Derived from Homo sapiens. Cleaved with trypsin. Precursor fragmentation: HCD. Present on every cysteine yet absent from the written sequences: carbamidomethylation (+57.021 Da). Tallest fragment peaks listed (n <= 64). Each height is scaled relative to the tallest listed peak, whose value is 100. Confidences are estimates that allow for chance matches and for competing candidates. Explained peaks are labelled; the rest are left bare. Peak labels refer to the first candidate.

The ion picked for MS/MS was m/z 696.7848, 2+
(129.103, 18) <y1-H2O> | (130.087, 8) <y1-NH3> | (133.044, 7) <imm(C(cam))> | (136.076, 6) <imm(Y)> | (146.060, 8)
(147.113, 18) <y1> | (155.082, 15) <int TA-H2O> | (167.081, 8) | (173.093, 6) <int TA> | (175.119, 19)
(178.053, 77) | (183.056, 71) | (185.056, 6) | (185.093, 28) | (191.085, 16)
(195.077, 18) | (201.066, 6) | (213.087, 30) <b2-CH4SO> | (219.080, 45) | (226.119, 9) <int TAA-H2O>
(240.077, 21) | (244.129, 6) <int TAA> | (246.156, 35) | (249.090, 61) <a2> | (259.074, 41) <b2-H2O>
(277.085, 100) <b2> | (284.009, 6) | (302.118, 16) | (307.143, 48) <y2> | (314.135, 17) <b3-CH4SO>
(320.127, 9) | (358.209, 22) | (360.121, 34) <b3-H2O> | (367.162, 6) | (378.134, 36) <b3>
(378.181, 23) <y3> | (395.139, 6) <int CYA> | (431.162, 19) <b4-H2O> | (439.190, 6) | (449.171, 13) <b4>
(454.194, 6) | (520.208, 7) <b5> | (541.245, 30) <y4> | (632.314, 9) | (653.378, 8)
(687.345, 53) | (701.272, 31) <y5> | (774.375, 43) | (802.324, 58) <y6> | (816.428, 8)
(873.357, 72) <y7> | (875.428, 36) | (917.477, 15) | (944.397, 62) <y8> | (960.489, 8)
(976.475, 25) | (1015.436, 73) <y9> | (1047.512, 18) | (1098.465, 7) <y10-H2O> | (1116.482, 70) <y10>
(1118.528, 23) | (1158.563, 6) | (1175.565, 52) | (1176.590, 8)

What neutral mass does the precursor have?
The expression (m/z − 1.00728) × 2 evaluates to 1391.555 Da.

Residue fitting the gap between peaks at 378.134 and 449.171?
Gap 71.037: alanine (A), residue mass 71.037.

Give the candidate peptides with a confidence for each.
M[Oxidation]ETAAATCYACK (very high, 99%)

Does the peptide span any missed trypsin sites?
Missed sites: 0.

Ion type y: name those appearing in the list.
y1, y2, y3, y4, y5, y6, y7, y8, y9 and y10.

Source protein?
Phospholipid-transporting ATPase IH (ATP11A, P98196), residues 691 to 702.

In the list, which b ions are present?
b2, b3, b4 and b5.